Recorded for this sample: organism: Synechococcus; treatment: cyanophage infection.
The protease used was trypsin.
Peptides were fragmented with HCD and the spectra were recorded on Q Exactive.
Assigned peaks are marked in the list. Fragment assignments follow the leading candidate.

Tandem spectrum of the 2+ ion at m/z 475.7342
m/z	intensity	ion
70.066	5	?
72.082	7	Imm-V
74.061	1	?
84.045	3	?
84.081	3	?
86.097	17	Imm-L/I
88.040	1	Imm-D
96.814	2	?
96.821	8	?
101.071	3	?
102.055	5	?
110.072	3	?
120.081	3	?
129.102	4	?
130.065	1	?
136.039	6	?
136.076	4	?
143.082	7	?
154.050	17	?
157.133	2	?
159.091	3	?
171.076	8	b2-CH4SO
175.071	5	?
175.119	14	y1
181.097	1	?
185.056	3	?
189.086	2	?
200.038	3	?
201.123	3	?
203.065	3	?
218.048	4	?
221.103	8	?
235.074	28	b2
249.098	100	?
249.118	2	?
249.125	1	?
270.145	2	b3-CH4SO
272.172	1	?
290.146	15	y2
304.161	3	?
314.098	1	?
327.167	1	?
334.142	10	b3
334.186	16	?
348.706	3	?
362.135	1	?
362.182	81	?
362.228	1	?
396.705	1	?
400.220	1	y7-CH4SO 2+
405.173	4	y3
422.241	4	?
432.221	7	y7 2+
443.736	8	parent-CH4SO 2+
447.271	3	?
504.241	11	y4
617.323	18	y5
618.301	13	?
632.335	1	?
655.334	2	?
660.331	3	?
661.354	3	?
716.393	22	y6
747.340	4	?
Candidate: SM(+15.99)VLVDDR (confident)
Modifications: oxidation on M2
Share of listed intensity explained: 32%
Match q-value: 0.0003
Residues the ladder does not order: none